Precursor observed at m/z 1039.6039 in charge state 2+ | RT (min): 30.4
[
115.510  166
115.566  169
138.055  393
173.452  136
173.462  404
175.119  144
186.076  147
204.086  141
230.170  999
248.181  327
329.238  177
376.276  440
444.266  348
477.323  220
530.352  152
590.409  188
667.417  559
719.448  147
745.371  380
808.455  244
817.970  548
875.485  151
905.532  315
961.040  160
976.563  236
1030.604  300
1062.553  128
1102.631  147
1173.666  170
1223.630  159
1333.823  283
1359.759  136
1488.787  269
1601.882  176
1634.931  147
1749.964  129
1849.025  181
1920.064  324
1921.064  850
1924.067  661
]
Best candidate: [+229.1629]-VDWDK[+229.1629]AWEITK[+229.1629] (confidence 0.99)
Mods: a TMT 6/10/11-plex tag on the N-terminus, a TMT 6/10/11-plex tag on K5 and a TMT 6/10/11-plex tag on K11; Molecular formula: C89[13C]12H155N18[15N]3O25; Precursor error: +5.6 ppm; Backbone bonds with an ion: 9 of 10; Protein's organism: Homo sapiens; Neutral mass: 2077.193 Da; Order not fixed by the main ion series: W3-D4
Peak identities: whole tag 230.170, b1 329.238, y1 376.276, b2 444.266, y2 477.323, y3 590.409, y7++ 667.417, y4 719.448, b4 745.371, y9++ 817.970, y10++ 875.485, y5 905.532, y6 976.563, precursor-H2O++ 1030.604, b5 1102.631, b6 1173.666, y7 1333.823, b7 1359.759, b8 1488.787, b9 1601.882, y9 1634.931, y10 1749.964

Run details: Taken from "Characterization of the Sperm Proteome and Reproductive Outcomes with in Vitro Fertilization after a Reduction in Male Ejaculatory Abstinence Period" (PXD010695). Derived from Homo sapiens. Sample conditions: material: sperm from semen; clinical group: normal. The proteins underwent trypsin digestion. Instrument and fragmentation method: Orbitrap Fusion, HCD.